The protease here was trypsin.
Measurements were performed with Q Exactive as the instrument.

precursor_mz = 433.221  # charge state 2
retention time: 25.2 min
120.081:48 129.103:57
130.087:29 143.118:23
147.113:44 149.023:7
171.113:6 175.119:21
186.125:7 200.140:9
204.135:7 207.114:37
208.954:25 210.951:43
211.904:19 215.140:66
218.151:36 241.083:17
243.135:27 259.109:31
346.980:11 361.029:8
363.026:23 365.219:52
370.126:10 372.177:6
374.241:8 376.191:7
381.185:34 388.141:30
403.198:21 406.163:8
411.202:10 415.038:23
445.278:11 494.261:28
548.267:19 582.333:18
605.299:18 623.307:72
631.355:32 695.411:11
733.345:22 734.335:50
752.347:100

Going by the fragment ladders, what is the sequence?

The neutral mass calculated from the precursor m/z 433.221 and charge 2+ is 864.427 Da.

Here is the y series, read from the C-terminus and starting from water plus a proton (19.018):
y1 147.113: +128.095 = K
y2 218.151: +71.038 = A
y3 365.219: +147.068 = F
y4 494.261: +129.042 = E
y5 623.307: +129.046 = E
y6 752.347: +129.040 = E
Delta (MH+ - last y): 113.09 = L/I

b fragments, read from the N-terminus, starting with one proton (1.007):
b2 243.135: +242.128 = a gap that could be E + L/I, or K + N
b3 372.177: +129.042 = E

With a calculated mass of 864.423 Da, IEEEFAK is the matched peptide. These steps cannot tell L from I.

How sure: 0.99
Labelled peaks:
* 120.081 = imm. F
* 129.103 = y1-H2O
* 130.087 = y1-NH3
* 147.113 = y1
* 200.140 = y2-H2O
* 215.140 = a2
* 218.151 = y2
* 243.135 = b2
* 365.219 = y3
* 372.177 = b3
* 406.163 = internal EEF
* 494.261 = y4
* 605.299 = y5-H2O
* 623.307 = y5
* 734.335 = y6-H2O
* 752.347 = y6